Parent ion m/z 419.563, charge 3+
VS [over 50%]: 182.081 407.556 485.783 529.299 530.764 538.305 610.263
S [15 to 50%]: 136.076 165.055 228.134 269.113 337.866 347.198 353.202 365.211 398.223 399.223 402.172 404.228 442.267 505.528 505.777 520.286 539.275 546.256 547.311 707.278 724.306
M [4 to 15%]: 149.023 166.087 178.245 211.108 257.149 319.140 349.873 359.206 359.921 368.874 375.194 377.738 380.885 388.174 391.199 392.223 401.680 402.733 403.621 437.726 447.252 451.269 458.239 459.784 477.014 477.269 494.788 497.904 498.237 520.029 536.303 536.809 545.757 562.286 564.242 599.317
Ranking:
1. RRAEIKFSSY - confident
Intensity explained: 27%; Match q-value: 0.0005; Source protein: Prostaglandin E synthase 2 (PTGES2, Q9H7Z7); Protein's organism: Homo sapiens; Neutral mass: 1255.667 Da; Order not shown by the fragments: R1-E4, I5-K6
Matched peaks:
182.08: y1
269.11: y2
257.15: b4++
377.74: b6++
451.27: b7++
494.79: b8++
538.31: b9++
442.27: b7-H2O++
485.78: b8-H2O++
529.30: b9-H2O++
136.08: imm(Y)

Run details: This one is from Homo sapiens. HLA class I immunoaffinity purification with pan-HLA antibody W6/32 from CD34-enriched progenitor cells; peptides separated on 25 cm PepMap nano-LC column, 90 min gradient, Orbitrap Fusion Lumos, data-dependent top-speed CID, m/z 400–650. The sample: material: CD34-enriched hematopoietic progenitor cells from mobilized blood; clinical group: benign (no hematological malignancy); extract: HLA class I peptides (W6/32 immunoaffinity); method: nano-LC-MS/MS, Orbitrap Fusion Lumos, CID, positive. No digest: the peptides were measured without adding a protease. Which fragmentation method? CID.